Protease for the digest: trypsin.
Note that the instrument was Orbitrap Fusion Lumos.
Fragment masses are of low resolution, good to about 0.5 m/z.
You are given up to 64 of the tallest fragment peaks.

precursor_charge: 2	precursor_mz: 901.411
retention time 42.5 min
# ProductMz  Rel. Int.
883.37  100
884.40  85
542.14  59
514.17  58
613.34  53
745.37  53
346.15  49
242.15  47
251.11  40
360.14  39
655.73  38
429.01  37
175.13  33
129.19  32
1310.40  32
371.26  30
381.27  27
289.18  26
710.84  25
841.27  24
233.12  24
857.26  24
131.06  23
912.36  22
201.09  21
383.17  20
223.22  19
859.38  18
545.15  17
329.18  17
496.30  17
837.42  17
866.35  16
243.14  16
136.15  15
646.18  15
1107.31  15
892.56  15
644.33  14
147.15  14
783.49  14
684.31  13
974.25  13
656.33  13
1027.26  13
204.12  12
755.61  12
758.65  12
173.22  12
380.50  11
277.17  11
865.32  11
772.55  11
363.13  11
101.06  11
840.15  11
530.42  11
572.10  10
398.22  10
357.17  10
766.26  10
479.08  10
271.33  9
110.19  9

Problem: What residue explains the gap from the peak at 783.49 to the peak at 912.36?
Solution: Peak-to-peak difference 128.87; matches glutamate (E), residue mass 129.04.

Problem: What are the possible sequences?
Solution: YSLQPADDEHTFGHGK
Assignment confidence: 99%

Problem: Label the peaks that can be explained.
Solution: immonium H = 110.19 | y1-H2O = 129.19 | y1 = 147.15 | y2 = 204.12 | a2 = 223.22 | b2-H2O = 233.12 | b2 = 251.11 | b3-H2O = 346.15 | y4 = 398.22 | y9²⁺ = 514.17 | y5 = 545.15 | b5-NH3 or y10²⁺ = 572.10 | y6 = 646.18 | y12²⁺ = 655.73 | y7-NH3 = 766.26 | y7 = 783.49 | p-H2O²⁺ = 892.56 | y8 = 912.36 | y9 = 1027.26 | y12 = 1310.40

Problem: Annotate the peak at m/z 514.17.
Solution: The m/z 514.17 peak is y9²⁺, meaning the last 9 residues (DEHTFGHGK), charge 2+.

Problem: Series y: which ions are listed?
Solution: y1, y2, y4, y5, y6, y7, y8, y9 and y12.

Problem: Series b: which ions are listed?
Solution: b2.

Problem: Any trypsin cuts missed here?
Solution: No missed sites.